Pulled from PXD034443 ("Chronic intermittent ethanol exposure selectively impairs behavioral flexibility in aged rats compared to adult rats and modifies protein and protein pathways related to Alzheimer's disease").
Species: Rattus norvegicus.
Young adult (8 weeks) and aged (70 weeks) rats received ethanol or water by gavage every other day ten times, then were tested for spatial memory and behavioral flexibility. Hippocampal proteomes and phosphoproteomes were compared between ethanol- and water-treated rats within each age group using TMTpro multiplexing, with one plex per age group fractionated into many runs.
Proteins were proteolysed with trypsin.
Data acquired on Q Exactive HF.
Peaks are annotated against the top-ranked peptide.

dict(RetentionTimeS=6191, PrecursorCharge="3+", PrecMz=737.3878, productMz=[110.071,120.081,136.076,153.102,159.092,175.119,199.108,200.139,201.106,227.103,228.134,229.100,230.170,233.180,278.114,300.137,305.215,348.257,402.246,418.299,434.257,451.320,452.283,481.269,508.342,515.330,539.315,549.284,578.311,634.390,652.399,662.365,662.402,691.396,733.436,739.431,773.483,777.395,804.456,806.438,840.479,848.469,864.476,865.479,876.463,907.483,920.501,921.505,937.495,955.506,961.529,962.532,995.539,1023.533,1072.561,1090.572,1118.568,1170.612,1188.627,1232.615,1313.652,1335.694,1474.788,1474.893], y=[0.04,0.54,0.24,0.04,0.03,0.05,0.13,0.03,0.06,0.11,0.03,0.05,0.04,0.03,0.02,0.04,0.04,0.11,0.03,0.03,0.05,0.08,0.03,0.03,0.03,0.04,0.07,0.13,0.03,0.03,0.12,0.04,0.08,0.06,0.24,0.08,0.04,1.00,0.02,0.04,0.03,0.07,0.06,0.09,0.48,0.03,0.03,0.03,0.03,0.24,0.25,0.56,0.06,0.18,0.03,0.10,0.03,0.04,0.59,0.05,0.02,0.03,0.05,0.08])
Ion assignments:
175.12 y1 +R
402.25 y3 +NL
515.33 y4 +L
662.40 y5 +F
733.44 y6 +A
864.48 y7 +M
961.53 y8 +P
481.27 y8++
1090.57 y9 +E
434.26 b1 +(tmtpro)-E
549.28 b2 +D
662.37 b3 +L
777.40 b4 +D
876.46 b5 +V
1023.53 b6 +F
1072.56 y9-H2O
848.47 a5
995.54 a6
199.11 int(PE-CO)
200.14 int(LN-CO)
201.11 int(PM-CO)
227.10 int(PE)
228.13 int(LN)
229.10 int(PM)
300.14 int(PMA)
120.08 Imm-F
305.22 cleaved tag
Peptide candidates:
1) (tmtpro)-EDLDVFPEPMAFLNLR, probability 99%
Modifications: a TMTpro tag on the N-terminus
Formula: C95[13C]7H157N21[15N]2O29S
Intensity explained: 56%
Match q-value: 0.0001
Organism: Rattus norvegicus
Observed mass: 2209.142 Da
Residues whose order the peaks leave open: N14-L15